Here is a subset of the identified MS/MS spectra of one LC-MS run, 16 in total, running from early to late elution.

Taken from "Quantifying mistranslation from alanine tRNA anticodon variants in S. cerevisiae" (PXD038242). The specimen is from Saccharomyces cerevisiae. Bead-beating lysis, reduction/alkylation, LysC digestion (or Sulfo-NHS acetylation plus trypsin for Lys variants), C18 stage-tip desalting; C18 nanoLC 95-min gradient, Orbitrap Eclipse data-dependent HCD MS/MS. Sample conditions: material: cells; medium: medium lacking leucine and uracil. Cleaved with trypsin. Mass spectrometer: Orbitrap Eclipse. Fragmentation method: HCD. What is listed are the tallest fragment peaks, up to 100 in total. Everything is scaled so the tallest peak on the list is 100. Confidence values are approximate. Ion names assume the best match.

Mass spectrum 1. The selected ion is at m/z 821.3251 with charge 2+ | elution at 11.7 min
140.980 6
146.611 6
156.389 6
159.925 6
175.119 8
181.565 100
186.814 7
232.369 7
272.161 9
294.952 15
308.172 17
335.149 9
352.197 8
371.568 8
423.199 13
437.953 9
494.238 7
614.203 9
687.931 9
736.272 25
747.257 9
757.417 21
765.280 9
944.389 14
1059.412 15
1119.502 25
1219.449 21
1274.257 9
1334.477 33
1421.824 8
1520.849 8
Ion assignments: 175.119 = y1, 335.149 = y2, 944.389 = y8, 1059.412 = y9, 1219.449 = y10, 1334.477 = y11, 736.272 = y12^2, 308.172 = b3, 423.199 = b4
Best hit: LGHDC(+57.02)DGTYNSSC(+57.02)R
Probability: 0.99
Lower-ranked matches: none close
Molecular formula: C63H96N22O26S2 | Mass error: +3.0 ppm | Bond coverage: 7 of 13 | Observed mass: 1640.636 Da

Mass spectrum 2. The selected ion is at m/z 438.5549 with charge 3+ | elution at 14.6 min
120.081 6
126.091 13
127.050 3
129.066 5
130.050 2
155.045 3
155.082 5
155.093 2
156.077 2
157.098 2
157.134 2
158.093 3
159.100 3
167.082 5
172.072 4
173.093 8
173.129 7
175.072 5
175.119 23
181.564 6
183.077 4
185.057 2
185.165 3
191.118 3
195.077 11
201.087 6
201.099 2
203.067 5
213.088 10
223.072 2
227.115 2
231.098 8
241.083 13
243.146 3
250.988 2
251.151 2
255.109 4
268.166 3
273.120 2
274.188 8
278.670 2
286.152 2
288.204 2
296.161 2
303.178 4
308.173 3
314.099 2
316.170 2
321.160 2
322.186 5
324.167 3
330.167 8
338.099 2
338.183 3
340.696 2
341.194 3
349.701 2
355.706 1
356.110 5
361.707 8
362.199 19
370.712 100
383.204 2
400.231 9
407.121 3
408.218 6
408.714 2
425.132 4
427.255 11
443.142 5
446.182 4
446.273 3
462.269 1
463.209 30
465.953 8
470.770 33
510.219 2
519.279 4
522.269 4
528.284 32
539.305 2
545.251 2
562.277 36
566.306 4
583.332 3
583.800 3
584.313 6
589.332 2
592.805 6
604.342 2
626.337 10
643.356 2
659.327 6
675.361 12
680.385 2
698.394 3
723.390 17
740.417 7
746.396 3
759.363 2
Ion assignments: 175.119 = y1, 303.178 = y2, 400.231 = y3, 278.670 = y4^2, 322.186 = y5^2, 740.417 = y6, 370.712 = y6^2, 427.255 = y7^2, 470.770 = y8^2, 528.284 = y9^2, 592.805 = y10^2, 158.093 = y1-17, 286.152 = y2-17, 383.204 = y3-17, 539.305 = y4-17, 626.337 = y5-17, 723.390 = y6-17, 361.707 = y6-18^2, 362.199 = y6-17^2, 519.279 = y9-18^2, 583.800 = y10-18^2, 241.083 = b2-18, 356.110 = b3-18, 443.142 = b4-18, 231.098 = a2, 175.072 = int. DS-28, 185.057 = int. DS-18, 203.067 = int. DS, 341.194 = int. PSR, 566.306 = int. PSRPQ
Best hit: EEDSIPSRPQR
Probability: 0.99
Lower-ranked matches: none close
Molecular formula: C53H88N18O21 | Mass error: +4.4 ppm | Bond coverage: 10 of 10 | Observed mass: 1312.643 Da

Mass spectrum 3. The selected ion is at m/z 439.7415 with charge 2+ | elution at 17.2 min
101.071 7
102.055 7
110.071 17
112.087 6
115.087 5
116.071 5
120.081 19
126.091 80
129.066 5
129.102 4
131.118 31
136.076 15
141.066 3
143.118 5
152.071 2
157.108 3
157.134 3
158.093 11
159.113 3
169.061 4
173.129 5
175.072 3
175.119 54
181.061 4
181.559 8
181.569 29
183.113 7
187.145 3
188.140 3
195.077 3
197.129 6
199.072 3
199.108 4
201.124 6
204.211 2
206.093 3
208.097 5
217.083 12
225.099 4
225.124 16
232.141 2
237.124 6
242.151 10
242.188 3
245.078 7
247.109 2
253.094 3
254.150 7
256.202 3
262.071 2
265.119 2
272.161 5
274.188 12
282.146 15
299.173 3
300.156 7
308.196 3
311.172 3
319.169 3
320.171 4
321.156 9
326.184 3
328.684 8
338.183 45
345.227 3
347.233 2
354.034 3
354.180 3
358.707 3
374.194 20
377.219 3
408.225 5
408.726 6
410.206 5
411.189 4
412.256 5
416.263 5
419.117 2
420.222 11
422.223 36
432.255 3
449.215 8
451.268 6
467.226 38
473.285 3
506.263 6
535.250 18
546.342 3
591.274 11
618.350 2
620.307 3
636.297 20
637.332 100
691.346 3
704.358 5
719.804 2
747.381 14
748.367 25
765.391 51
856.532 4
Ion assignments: 175.119 = y1, 338.183 = y2, 451.268 = y3, 637.332 = y5, 319.169 = y5^2, 765.391 = y6, 242.151 = b2, 704.358 = b6, 157.108 = y1-18, 158.093 = y1-17, 320.171 = y2-18, 321.156 = y2-17, 620.307 = y5-17, 747.381 = y6-18, 748.367 = y6-17, 374.194 = y6-18^2, 225.124 = b2-17, 410.206 = b4-18, 411.189 = b4-17, 300.156 = int. DAL, 101.071 = Imm-Q, 112.087 = Imm-R-17, 136.076 = Imm-Y
Best hit: IQDALYR
Probability: 0.90
Lower-ranked matches: none close
Molecular formula: C39H63N11O12 | Mass error: +3.0 ppm | Bond coverage: 5 of 6 | Observed mass: 877.468 Da

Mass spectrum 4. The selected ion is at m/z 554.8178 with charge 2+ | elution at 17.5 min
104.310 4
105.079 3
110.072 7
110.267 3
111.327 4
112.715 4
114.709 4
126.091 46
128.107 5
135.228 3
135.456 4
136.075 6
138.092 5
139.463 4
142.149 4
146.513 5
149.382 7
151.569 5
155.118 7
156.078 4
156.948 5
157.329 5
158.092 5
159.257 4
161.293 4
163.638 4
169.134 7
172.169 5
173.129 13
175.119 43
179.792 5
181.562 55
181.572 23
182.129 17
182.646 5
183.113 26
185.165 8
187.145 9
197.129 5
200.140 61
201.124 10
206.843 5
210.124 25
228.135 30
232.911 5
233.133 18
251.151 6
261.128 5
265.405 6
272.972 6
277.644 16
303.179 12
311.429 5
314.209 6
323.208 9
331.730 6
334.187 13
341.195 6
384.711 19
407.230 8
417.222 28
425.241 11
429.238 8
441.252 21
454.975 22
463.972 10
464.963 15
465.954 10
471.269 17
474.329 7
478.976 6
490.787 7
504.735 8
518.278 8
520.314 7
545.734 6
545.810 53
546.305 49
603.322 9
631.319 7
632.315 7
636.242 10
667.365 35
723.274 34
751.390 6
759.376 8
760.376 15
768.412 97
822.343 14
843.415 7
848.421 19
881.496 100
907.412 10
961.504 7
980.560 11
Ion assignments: 175.119 = y1, 303.179 = y2, 417.222 = y3, 277.644 = y4^2, 667.365 = y5, 334.187 = y5^2, 768.412 = y6, 384.711 = y6^2, 881.496 = y7, 441.252 = y7^2, 980.560 = y8, 490.787 = y8^2, 228.135 = b2, 158.092 = y1-17, 751.390 = y6-17, 210.124 = b2-18, 323.208 = b3-18, 425.241 = b4-17, 200.140 = a2, 545.810 = prec-18^2, 546.305 = prec-17^2, 251.151 = int. LH, 314.209 = int. VIT, 110.072 = Imm-H
Best hit: QVITLHNQR
Probability: 0.99
Lower-ranked matches: none close
Molecular formula: C47H81N17O14 | Mass error: +5.5 ppm | Bond coverage: 8 of 8 | Observed mass: 1107.621 Da

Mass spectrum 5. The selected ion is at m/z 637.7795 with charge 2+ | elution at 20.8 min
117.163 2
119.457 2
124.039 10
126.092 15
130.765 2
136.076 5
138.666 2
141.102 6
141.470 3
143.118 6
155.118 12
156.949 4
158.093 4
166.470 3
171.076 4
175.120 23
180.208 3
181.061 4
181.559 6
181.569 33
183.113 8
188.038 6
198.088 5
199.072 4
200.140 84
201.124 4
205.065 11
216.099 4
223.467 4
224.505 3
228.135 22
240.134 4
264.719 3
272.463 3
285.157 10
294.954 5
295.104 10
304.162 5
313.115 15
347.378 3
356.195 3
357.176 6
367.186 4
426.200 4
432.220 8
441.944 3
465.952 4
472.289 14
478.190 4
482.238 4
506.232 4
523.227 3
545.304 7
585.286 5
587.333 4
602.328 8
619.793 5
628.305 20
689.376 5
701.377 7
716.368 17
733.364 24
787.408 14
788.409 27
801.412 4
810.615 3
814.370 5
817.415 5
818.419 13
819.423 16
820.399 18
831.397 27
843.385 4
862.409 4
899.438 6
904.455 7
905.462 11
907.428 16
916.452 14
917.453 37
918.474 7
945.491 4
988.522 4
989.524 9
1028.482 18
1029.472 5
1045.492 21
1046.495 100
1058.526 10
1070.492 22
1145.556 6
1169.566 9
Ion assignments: 175.120 = y1, 482.238 = y4, 733.364 = y7, 367.186 = y7^2, 820.399 = y8, 907.428 = y9, 1070.492 = y10, 205.065 = b2, 158.093 = y1-17, 136.076 = Imm-Y
Best hit: GM(+15.99)YSSPPGYGSR
Probability: 0.90
Lower-ranked matches: none close
Molecular formula: C54H79N15O19S | Mass error: +3.7 ppm | Bond coverage: 6 of 11 | Observed mass: 1273.544 Da
Apparently also in the isolation window: NIEESNNPSLR, charge 2, m/z 636.82; its peaks: 228.135 = b2, 357.176 = b3, 472.289 = y4, 787.408 = y7, 916.452 = y8, 1045.492 = y9

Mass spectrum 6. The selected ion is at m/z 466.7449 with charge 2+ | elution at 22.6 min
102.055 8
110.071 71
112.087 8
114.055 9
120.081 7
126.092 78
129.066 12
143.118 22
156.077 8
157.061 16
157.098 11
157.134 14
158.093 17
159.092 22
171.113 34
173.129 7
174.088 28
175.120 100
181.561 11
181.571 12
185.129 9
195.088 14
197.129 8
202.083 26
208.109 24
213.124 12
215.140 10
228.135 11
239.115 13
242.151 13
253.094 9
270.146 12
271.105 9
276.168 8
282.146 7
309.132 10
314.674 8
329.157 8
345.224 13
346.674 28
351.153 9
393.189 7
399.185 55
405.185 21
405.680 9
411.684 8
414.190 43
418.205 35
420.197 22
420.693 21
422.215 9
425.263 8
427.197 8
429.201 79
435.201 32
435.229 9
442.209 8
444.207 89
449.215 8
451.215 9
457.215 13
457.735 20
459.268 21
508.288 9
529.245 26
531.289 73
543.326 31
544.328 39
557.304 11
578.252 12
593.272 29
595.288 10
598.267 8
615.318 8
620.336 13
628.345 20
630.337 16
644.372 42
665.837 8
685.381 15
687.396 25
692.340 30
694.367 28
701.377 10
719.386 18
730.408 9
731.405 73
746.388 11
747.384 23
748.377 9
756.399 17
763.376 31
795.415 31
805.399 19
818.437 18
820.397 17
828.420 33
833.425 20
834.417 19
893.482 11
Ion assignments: 175.120 = y1, 418.205 = y3, 531.289 = y4, 644.372 = y5, 731.405 = y6, 818.437 = y7, 202.083 = b2, 158.093 = y1-17, 271.105 = b3-18, 174.088 = a2, 457.735 = prec-18^2, 102.055 = Imm-E, 112.087 = Imm-R-17
Best hit: NSSLLNER
Probability: 0.99
Lower-ranked matches: none close
Molecular formula: C37H65N13O15 | Mass error: +3.1 ppm | Bond coverage: 6 of 7 | Observed mass: 931.475 Da

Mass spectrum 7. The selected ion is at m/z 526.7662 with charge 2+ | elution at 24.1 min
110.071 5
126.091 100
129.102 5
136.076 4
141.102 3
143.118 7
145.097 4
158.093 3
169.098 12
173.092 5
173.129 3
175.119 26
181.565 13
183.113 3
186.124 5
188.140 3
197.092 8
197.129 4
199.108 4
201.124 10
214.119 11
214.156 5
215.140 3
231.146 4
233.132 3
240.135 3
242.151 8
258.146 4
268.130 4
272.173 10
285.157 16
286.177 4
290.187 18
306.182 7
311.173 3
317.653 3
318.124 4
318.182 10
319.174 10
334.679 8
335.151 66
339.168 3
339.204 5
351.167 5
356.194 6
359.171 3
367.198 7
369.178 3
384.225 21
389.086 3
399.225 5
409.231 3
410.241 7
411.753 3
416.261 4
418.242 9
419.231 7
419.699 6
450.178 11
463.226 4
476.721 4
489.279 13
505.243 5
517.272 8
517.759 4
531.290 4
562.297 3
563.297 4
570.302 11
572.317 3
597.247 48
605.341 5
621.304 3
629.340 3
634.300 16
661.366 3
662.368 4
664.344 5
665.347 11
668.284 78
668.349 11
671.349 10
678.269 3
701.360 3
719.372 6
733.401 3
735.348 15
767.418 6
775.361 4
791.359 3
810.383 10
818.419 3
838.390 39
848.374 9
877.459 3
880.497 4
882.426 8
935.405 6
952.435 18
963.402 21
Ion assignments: 175.119 = y1, 634.300 = y5, 317.653 = y5^2, 735.348 = y6, 318.182 = b2, 419.231 = b3, 158.093 = y1-17, 570.302 = y5-64, 671.349 = y6-64, 359.171 = y6-18^2, 818.419 = y7-64, 143.118 = a1, 290.187 = a2, 517.759 = prec-18^2, 126.091 = Imm-K(ac)-17
Best hit: K(+42.01)FTPSM(+15.99)QR
Probability: 0.90
Lower-ranked matches: none close
Molecular formula: C45H73N13O14S | Mass error: +5.5 ppm | Bond coverage: 3 of 7 | Observed mass: 1051.518 Da

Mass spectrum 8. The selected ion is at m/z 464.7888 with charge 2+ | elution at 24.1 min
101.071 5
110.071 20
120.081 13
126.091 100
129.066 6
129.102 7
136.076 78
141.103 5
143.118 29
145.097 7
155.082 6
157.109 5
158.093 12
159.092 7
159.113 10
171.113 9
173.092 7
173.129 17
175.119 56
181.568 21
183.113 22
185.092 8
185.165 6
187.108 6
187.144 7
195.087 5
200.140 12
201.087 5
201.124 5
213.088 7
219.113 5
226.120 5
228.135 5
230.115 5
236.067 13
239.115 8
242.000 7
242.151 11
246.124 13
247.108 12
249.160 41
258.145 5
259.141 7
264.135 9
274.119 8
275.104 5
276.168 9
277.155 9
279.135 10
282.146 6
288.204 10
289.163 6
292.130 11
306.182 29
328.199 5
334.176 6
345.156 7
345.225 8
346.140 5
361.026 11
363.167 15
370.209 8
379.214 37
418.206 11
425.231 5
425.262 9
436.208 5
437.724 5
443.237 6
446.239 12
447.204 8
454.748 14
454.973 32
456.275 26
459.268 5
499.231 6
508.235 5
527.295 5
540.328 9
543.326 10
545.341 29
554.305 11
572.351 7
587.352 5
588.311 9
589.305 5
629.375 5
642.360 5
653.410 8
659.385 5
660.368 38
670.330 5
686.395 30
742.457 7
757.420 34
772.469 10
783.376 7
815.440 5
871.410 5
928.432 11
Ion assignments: 175.119 = y1, 276.168 = y2, 545.341 = y5, 659.385 = y6, 772.469 = y7, 540.328 = b5, 653.410 = b6, 157.109 = y1-18, 158.093 = y1-17, 259.141 = y2-17, 642.360 = y6-17, 456.275 = prec-17^2
Best hit: RLNVGLTR
Probability: 0.90
Lower-ranked matches: none close
Molecular formula: C39H73N15O11 | Mass error: +1.8 ppm | Bond coverage: 6 of 7 | Observed mass: 927.563 Da

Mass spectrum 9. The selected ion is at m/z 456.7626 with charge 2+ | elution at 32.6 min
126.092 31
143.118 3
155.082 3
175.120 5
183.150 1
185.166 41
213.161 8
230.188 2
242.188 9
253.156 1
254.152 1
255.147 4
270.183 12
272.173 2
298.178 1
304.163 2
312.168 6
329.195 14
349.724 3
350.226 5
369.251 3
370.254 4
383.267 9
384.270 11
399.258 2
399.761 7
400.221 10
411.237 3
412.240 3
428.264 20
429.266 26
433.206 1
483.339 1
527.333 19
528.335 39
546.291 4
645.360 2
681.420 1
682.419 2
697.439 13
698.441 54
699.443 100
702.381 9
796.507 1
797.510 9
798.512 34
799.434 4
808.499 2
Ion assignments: 175.120 = y1, 304.163 = y2, 433.206 = y3, 546.291 = y4, 645.360 = y5, 702.381 = y6, 799.434 = y7, 400.221 = y7^2, 183.150 = a2
Best hit: IPGVIEER
Probability: 0.90
Lower-ranked matches: none close
Molecular formula: C40H69N11O13 | Mass error: +3.3 ppm | Bond coverage: 7 of 7 | Observed mass: 911.511 Da

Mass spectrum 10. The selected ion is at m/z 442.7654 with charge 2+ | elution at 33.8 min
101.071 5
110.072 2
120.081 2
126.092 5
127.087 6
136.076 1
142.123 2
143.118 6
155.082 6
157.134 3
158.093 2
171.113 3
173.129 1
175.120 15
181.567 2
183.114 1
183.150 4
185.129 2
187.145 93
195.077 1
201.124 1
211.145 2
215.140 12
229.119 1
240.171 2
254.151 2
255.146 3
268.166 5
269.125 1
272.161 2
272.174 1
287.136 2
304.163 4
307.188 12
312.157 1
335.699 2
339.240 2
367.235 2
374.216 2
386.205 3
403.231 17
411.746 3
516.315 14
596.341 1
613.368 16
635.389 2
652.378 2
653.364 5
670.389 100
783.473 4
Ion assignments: 175.120 = y1, 304.163 = y2, 403.231 = y3, 516.315 = y4, 613.368 = y5, 307.188 = y5^2, 670.389 = y6, 335.699 = y6^2, 783.473 = y7, 215.140 = b2, 272.161 = b3, 158.093 = y1-17, 287.136 = y2-17, 386.205 = y3-17, 596.341 = y5-17, 652.378 = y6-18, 653.364 = y6-17, 254.151 = b3-18, 187.145 = a2, 127.087 = int. GP-28, 143.118 = int. LG-28, 155.082 = int. GP, 171.113 = int. LG, 183.150 = int. PI-28, 201.124 = int. VE-28, 211.145 = int. PI, 229.119 = int. VE, 268.166 = int. LGP, 367.235 = int. GPIV
Best hit: TLGPIVER
Probability: 0.99
Lower-ranked matches: none close
Molecular formula: C39H69N11O12 | Mass error: +4.0 ppm | Bond coverage: 7 of 7 | Observed mass: 883.516 Da

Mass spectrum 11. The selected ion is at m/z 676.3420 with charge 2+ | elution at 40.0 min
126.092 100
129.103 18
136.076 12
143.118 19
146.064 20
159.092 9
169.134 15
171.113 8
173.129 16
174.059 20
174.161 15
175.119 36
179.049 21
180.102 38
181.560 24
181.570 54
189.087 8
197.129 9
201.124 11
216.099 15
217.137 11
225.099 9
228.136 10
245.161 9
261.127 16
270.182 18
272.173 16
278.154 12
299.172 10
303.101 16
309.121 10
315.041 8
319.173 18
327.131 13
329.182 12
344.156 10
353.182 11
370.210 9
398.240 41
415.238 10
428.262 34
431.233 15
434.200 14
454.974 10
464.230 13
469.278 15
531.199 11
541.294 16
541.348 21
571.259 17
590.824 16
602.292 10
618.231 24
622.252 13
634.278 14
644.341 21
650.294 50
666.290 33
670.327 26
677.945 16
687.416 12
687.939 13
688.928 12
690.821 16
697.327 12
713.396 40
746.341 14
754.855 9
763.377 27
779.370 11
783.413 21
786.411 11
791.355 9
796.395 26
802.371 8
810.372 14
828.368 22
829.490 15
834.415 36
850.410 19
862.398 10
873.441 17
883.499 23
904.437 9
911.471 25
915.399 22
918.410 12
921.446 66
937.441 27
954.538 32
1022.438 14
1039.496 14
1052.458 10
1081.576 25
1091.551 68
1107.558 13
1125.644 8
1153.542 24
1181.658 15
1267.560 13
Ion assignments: 175.119 = y1, 464.230 = y4, 650.294 = y6, 763.377 = y7, 834.415 = y8, 921.446 = y9, 1091.551 = y10, 261.127 = b2, 431.233 = b3, 197.129 = b2-64, 644.341 = prec-64^2, 126.092 = Imm-K(ac)-17, 143.118 = Imm-K(ac)
Best hit: LM(+15.99)K(+42.01)SAIGEGMTR
Probability: 0.99
Lower-ranked matches: none close
Molecular formula: C55H98N16O19S2 | Mass error: +4.4 ppm | Bond coverage: 7 of 11 | Observed mass: 1350.669 Da

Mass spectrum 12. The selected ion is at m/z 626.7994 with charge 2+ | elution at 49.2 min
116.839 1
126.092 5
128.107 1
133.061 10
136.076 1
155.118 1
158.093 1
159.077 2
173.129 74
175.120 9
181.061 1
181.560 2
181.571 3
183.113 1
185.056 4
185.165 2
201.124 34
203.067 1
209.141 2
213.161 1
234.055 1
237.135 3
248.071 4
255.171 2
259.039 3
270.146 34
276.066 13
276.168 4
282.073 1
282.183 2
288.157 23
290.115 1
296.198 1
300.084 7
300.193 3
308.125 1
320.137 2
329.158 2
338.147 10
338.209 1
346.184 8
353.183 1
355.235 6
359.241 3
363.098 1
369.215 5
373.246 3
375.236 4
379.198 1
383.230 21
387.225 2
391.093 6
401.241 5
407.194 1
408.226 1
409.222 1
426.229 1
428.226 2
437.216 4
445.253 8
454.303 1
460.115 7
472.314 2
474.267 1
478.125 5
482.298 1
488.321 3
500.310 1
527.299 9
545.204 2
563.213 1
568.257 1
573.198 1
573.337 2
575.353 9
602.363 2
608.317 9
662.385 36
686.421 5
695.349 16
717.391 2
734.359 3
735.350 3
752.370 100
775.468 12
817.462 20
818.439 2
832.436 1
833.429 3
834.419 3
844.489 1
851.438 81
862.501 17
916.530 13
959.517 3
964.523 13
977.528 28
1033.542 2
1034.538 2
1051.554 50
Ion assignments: 175.120 = y1, 276.168 = y2, 375.236 = y3, 488.321 = y4, 575.353 = y5, 662.385 = y6, 775.468 = y7, 862.501 = y8, 977.528 = y9, 276.066 = b2, 391.093 = b3, 478.125 = b4, 158.093 = y1-17, 844.489 = y8-18, 959.517 = y9-18, 460.115 = b4-18, 573.198 = b5-18, 248.071 = a2, 363.098 = a3
Best hit: DC(+57.02)DSLSSLVTR
Probability: 0.99
Lower-ranked matches: none close
Molecular formula: C49H85N15O21S | Mass error: +6.2 ppm | Bond coverage: 9 of 10 | Observed mass: 1251.584 Da
Apparently also in the isolation window: AEHVMLVDLAR, charge 2, m/z 627.34; its peaks: 338.147 = b3, 359.241 = y3, 437.216 = b4, 474.267 = y4, 568.257 = b5, 573.337 = y5, 686.421 = y6, 817.462 = y7, 916.530 = y8

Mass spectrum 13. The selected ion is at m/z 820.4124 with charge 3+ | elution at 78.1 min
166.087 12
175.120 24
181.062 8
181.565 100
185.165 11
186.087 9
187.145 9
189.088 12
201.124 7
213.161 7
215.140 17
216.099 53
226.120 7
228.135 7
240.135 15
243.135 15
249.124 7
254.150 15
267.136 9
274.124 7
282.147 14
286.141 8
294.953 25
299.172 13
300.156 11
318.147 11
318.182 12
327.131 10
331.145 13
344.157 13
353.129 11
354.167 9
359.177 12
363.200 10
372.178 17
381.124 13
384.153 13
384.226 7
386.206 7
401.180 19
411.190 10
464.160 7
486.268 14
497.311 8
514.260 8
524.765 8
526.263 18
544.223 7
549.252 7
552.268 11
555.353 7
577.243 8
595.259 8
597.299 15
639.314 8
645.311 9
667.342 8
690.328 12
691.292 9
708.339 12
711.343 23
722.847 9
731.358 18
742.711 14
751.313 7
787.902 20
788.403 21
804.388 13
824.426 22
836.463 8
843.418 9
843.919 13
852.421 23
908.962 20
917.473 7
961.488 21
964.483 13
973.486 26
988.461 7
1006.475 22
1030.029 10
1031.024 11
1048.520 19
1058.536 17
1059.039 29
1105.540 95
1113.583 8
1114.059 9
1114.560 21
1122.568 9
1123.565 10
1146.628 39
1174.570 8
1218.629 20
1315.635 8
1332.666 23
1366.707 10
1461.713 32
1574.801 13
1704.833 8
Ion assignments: 175.120 = y1, 363.200 = y3, 526.263 = y4, 597.299 = y5, 711.343 = y6, 824.426 = y7, 961.488 = y8, 1048.520 = y9, 524.765 = y9^2, 1105.540 = y10, 1218.629 = y11, 1332.666 = y12, 1461.713 = y13, 731.358 = y13^2, 1574.801 = y14, 787.902 = y14^2, 852.421 = y15^2, 908.962 = y16^2, 973.486 = y17^2, 1030.029 = y18^2, 1058.536 = y19^2, 1122.568 = y20^2, 216.099 = b2, 344.157 = b3, 401.180 = b4, 514.260 = b5, 1315.635 = y12-17, 722.847 = y13-17^2, 843.418 = y15-18^2, 964.483 = y17-18^2, 1114.059 = y20-17^2, 327.131 = b3-17, 384.153 = b4-17, 486.268 = a5, 186.087 = int. QG, 189.088 = int. TS, 215.140 = int. IE-28, 228.135 = int. NI, 243.135 = int. IE, 282.147 = int. GIE-18, 299.172 = int. QGI, 300.156 = int. GIE, 354.167 = int. ELE-18, 372.178 = int. ELE, 788.403 = y14^2 M+1, 843.919 = y15-18^2 M+1, 1059.039 = y19^2 M+1, 1114.560 = y20-17^2 M+1
Best hit: SQQGIELEIENIGSHLNAYTSR
Probability: 0.99
Lower-ranked matches: none close
Molecular formula: C104H167N31O38 | Mass error: +2.7 ppm | Bond coverage: 19 of 21 | Observed mass: 2458.215 Da

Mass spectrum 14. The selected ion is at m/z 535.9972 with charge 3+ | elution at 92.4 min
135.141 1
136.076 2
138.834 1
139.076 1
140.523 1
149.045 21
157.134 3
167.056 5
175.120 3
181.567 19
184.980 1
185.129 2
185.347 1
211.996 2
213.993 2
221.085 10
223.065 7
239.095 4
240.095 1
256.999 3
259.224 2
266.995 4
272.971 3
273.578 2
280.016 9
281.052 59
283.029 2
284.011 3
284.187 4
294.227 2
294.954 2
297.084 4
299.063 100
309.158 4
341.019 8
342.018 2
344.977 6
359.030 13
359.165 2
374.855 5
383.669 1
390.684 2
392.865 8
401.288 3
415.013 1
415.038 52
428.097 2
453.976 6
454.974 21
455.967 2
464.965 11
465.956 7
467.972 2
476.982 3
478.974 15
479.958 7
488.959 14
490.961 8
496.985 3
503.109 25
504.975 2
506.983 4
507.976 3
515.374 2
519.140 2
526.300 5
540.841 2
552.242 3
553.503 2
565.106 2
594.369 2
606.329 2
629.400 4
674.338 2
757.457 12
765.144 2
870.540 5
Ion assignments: 175.120 = y1, 401.288 = y3, 629.400 = y5, 757.457 = y6, 870.540 = y7, 540.841 = y9^2, 185.129 = b2, 526.300 = b5, 606.329 = b6-17, 157.134 = a2
Best hit: ALLNNPLIQDIIIR
Probability: 0.90
Lower-ranked matches: none close
Molecular formula: C73H128N20O20 | Mass error: +5.2 ppm | Bond coverage: 7 of 13 | Observed mass: 1604.970 Da

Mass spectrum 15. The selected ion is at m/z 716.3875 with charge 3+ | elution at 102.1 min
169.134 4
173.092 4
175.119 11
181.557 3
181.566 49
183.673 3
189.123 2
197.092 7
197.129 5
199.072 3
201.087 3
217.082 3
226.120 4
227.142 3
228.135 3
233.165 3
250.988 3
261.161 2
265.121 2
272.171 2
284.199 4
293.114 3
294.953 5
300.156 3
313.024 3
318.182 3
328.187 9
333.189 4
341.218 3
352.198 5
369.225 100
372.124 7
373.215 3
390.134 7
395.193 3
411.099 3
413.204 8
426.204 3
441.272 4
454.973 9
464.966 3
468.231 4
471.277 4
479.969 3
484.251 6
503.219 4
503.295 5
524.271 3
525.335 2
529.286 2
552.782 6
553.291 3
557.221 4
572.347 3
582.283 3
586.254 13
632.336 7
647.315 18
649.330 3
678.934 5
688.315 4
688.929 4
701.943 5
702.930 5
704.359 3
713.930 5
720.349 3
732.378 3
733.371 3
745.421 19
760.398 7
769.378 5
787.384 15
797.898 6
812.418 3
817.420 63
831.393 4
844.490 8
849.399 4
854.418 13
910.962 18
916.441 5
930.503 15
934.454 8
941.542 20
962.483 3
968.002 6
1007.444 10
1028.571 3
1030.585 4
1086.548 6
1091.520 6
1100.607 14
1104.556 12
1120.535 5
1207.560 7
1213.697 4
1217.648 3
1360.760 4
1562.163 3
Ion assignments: 175.119 = y1, 272.171 = y2, 369.225 = y3, 484.251 = y4, 647.315 = y5, 760.398 = y6, 817.420 = y7, 930.503 = y8, 1100.607 = y10, 1213.697 = y11, 1360.760 = y12, 173.092 = b2, 688.315 = b7, 787.384 = b8, 934.454 = b9, 1104.556 = b11, 1217.648 = b12, 352.198 = y3-17, 226.120 = b3-18, 557.221 = b6-18, 769.378 = b8-18, 916.441 = b9-18, 1086.548 = b11-18, 199.072 = int. ES-18, 201.087 = int. AE, 217.082 = int. ES, 233.165 = int. FL-28, 261.161 = int. FL, 284.199 = int. LGL, 318.182 = int. FLG, 328.187 = int. DLV, 341.218 = int. GLIG
Best hit: ATAESDLVFLGLIGIYDPPR
Probability: 0.99
Lower-ranked matches: none close
Molecular formula: C99H155N23O30 | Mass error: +4.5 ppm | Bond coverage: 14 of 19 | Observed mass: 2146.141 Da

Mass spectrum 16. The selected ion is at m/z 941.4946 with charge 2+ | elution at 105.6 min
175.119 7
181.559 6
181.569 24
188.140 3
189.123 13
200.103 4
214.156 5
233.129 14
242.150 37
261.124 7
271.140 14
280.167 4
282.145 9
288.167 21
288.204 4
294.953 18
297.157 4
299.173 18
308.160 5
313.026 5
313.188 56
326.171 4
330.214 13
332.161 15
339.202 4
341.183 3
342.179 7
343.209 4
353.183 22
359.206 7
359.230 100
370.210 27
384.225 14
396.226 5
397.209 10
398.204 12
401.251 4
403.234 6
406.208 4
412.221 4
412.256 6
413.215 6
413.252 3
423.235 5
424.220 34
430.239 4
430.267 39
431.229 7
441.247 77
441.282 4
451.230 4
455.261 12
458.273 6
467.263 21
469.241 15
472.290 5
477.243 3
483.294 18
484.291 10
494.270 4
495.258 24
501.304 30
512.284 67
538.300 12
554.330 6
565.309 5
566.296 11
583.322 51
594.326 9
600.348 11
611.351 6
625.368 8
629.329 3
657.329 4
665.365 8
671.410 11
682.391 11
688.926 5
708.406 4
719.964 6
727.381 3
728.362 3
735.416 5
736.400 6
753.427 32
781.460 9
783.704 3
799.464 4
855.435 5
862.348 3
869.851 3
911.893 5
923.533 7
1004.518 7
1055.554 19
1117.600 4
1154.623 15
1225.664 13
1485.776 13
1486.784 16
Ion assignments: 175.119 = y1, 288.204 = y2, 727.381 = y5, 855.435 = y6, 1055.554 = y8, 1154.623 = y9, 1225.664 = y10, 1485.776 = y12, 326.171 = b3, 397.209 = b4, 657.329 = b6, 728.362 = b7, 308.160 = b3-18, 477.243 = b5-17, 629.329 = a6, 1486.784 = y12 M+1
Best hit: (-17.03)-QTLAPYAVLSQFYELR
Probability: 0.90
Lower-ranked matches: none close
Molecular formula: C89H132N20O25 | Mass error: +3.9 ppm | Bond coverage: 9 of 15 | Observed mass: 1880.975 Da